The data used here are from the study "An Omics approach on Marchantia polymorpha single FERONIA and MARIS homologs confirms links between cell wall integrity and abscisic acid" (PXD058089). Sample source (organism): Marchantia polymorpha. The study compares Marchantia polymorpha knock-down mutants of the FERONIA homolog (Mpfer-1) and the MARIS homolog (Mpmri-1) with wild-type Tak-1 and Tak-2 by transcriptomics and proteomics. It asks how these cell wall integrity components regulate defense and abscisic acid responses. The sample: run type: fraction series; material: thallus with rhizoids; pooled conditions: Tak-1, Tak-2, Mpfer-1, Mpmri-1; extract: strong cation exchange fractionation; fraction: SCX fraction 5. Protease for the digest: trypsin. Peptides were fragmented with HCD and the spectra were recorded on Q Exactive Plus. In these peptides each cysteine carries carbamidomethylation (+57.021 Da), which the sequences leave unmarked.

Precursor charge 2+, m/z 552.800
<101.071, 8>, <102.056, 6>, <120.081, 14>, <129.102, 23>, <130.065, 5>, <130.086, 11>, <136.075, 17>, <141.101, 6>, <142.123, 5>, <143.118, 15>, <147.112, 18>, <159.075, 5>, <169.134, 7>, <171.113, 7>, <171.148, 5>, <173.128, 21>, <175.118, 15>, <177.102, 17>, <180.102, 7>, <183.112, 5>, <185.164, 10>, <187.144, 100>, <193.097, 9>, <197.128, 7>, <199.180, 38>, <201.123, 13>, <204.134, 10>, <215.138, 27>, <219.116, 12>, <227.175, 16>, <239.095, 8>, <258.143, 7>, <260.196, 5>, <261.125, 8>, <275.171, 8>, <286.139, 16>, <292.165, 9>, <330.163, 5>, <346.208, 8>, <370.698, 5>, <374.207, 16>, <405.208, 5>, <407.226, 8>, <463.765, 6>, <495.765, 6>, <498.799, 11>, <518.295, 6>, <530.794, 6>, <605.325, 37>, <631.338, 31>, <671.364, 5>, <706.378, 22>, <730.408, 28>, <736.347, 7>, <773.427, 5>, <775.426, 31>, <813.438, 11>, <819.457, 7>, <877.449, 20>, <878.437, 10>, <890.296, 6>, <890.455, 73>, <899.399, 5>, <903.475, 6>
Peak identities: 102.056 (E immonium), 175.118 (y(1)+), 187.144 (a(2)+), 197.128 (b(2)-H2O+), 215.138 (b(2)+), 258.143 (int GIS), 286.139 (int LDG), 330.163 (b(3)+), 405.208 (y(3)+), 518.295 (y(4)+), 605.325 (y(5)+), 775.426 (y(7)+), 890.455 (y(8)+)
Candidate: TLDGISLTER, probability 0.99
Modified residues: none | Elemental formula: C46H81N13O18 | Share of listed intensity explained: 37% | Bond coverage: 6 of 9 | Taxon: Marchantia polymorpha | Residues the ladder does not order: T1-L2, G4-I5, T8-E9